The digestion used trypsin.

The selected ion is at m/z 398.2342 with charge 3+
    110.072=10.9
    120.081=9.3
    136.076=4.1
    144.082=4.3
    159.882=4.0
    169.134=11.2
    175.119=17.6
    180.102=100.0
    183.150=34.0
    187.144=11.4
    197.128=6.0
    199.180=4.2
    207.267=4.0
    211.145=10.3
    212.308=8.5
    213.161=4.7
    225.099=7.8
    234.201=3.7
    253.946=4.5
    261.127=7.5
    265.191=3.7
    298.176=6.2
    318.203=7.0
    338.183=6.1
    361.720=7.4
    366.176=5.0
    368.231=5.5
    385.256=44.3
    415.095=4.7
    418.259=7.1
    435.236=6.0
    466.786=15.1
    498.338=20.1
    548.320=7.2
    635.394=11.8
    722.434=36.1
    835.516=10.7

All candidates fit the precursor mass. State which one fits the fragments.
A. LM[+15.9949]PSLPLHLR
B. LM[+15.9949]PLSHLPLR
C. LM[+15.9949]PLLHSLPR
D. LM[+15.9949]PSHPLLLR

The answer is B. b and y ions matched: 7 for A, 11 for B, 8 for C and 5 for D.

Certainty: 99%
Peak identities:
ion	m/z
y1	175.12
y3	385.26
y4	498.34
y5	635.39
y5++	318.20
y6	722.43
y6++	361.72
y7	835.52
y7++	418.26
y8++	466.79
b2	261.13
y3-NH3	368.23
b2-CH4SO	197.13
PL-CO internal	183.15
PL internal	211.15
SH internal	225.10
PLS internal	298.18
LSH internal	338.18
PLSH internal	435.24
PLSHL internal	548.32
immonium H	110.07